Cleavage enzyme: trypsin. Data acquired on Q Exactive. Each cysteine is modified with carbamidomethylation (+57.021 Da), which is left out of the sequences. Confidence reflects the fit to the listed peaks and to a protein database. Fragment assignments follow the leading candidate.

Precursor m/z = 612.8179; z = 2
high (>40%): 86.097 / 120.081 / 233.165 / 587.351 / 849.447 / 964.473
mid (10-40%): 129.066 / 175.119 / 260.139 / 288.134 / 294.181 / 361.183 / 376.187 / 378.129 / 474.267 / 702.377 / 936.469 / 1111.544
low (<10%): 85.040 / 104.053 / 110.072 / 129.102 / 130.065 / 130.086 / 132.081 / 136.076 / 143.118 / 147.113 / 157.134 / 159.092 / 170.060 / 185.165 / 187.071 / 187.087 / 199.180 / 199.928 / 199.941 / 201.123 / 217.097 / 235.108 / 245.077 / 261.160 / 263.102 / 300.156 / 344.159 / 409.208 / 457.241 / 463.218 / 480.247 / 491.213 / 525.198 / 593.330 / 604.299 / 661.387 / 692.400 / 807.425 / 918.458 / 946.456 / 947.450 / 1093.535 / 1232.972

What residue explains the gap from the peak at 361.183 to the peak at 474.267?
Here the gap is 113.084, a match for leucine or isoleucine (L/I) with its residue mass of 113.084.

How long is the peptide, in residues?
10 residues in total.

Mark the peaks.
y1 +R (175.119); y3 +GE (361.183); y4 +L (474.267); y5 +I (587.351); y5++ (294.181); y6 +D (702.377); y7 +F (849.447); y8 +D (964.473); y9 +F (1111.544); b2 +LF (261.160); b3 +D (376.187); y3-NH3 (344.159); y4-NH3 (457.241); y8-H2O (946.456); y8-NH3 (947.450); y9-H2O (1093.535); a2 (233.165); precursor-NH3++ (604.299); internal GE (187.071); internal FD-CO (235.108); internal FD (263.102); internal LGE (300.156); internal DFD (378.129); internal DFDI (491.213); internal FDFD (525.198); immonium L/I (86.097); immonium F (120.081)

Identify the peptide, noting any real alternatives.
LFDFDILGER (confidence 99%)
Likely also present: TWEDVLADFK [z=2] - y1 (147.113); b2 (288.134); y3 (409.208); y4 (480.247); y5 (593.330); y6 (692.400); y7 (807.425); y8 (936.469)